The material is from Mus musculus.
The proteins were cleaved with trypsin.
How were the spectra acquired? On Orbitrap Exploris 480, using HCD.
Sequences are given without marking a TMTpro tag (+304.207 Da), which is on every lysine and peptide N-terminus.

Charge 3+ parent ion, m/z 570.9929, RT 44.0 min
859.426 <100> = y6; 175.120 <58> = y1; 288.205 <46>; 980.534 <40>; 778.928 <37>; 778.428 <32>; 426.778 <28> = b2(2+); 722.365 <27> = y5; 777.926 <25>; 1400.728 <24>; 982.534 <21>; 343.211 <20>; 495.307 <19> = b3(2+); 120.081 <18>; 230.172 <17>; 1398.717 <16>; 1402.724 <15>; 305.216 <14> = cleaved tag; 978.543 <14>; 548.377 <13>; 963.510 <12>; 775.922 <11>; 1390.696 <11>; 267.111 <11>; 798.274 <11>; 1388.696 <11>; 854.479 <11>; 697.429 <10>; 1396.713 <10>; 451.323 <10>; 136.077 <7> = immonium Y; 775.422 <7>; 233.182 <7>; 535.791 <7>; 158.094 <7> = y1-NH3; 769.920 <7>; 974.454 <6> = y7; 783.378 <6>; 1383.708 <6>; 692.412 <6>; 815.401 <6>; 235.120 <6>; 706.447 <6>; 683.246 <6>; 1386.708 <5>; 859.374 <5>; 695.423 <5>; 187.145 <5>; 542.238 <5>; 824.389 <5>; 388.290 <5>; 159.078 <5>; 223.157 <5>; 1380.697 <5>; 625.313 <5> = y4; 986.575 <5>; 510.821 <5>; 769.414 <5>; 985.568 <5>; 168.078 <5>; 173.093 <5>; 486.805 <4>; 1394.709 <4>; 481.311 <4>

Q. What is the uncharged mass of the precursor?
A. (m/z − 1.00728) × 3 = 1709.957 Da.

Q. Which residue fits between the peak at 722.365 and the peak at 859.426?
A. It works out to 137.061, which fits histidine (H) (residue mass 137.059).

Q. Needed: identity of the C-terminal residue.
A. The residue is arginine (R).

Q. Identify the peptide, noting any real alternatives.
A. KDHPYTWR, probability 0.95

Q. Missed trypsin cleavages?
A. The peptide has 1, after K1.

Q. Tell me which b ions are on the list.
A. b2 and b3.

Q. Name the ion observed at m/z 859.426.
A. The ion y6 gives the peak at m/z 859.426; it corresponds to the last 6 residues (HPYTWR), charge 1+.

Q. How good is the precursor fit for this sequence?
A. Compared with the calculated m/z (570.9906), the error amounts to +4.1 ppm.